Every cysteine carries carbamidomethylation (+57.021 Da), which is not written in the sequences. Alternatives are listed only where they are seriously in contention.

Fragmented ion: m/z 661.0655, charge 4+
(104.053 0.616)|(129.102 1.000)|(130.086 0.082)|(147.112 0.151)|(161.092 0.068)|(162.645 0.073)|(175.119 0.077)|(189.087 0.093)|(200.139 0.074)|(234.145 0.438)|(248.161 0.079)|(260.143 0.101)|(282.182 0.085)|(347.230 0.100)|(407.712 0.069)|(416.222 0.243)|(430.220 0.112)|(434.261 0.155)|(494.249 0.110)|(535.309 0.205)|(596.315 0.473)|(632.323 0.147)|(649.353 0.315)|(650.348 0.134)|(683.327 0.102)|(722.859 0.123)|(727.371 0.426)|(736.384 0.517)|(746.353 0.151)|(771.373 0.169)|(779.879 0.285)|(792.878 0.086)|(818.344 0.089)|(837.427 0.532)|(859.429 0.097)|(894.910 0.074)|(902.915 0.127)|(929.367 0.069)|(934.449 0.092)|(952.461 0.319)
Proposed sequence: MKKEDNIQAKEENMDTSNTSISK
How sure: high, 99%
Other contenders: none in contention
Molecular formula: C106H181N31O43S2
Calculated monoisotopic mass: 2640.2371 Da
Cleavages seen: 16 of 22
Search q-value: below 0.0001
Protein's organism: Homo sapiens
Order taken from the database: M1-K2, E4-N6, A9-E12
Assigned peaks: y1-H2O (129.102) | imm(M) (104.053) | y8 (837.427) | y7 (736.384) | y2 (234.145) | y9 (952.461) | y6 (649.353) | b13²⁺ (779.879) | y5 (535.309) | b13-NH3²⁺ (771.373) | y4 (434.261) | y1 (147.112) | b6 (746.353) | y6-NH3 (632.323) | b15²⁺ (902.915) | b12²⁺ (722.859) | b7²⁺ (430.220) | b8²⁺ (494.249) | b2 (260.143) | y3 (347.230) | b7 (859.429) | internal-TS (189.087) | y9-H2O (934.449) | b3³⁺ (130.086) | internal-AK (200.139) | internal-TS-CO (161.092)

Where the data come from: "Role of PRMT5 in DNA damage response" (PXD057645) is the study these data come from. Biological source: Homo sapiens. Protein digestion was performed with trypsin. Note that the data were acquired on Orbitrap Exploris 240 with HCD fragmentation.